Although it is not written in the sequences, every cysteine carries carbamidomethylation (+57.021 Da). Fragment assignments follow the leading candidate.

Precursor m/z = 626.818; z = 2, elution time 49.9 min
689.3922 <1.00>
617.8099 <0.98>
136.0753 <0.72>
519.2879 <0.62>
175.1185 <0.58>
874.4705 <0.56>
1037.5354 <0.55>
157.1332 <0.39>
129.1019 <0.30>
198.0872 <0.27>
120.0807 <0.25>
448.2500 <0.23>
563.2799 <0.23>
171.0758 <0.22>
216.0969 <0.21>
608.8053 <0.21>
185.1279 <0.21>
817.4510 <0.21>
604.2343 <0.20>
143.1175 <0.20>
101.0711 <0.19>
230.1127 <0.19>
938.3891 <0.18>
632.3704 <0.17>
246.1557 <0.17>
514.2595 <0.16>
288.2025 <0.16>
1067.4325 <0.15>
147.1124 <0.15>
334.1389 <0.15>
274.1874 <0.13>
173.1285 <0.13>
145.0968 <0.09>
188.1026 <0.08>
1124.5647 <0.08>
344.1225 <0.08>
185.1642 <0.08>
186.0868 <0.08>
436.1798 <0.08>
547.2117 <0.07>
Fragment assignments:
ion	m/z
y7	689.3922
p-H2O++	617.8099
Y immonium	136.0753
y5	519.2879
y1	175.1185
y9	874.4705
y10	1037.5354
internal-IA-CO	157.1332
b2-H2O	198.0872
y4	448.2500
b2	216.0969
internal-IA	185.1279
y8	817.4510
b6-NH3	604.2343
a1	101.0711
y6	632.3704
y2	274.1874
a2	188.1026
y11	1124.5647
internal-GQ	186.0868
b4	436.1798
b5-NH3	547.2117
Leading candidate: QSYGQGIASSVR [0.99]
Modified residues: none; Formula: C52H85N17O19; Theoretical neutral mass: 1251.6208 Da; Explained intensity: 71%; Backbone bonds with an ion: 10 of 11; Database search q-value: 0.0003

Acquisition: Peptides were produced with trypsin as the protease. Measurements were performed with Q Exactive HF as the instrument.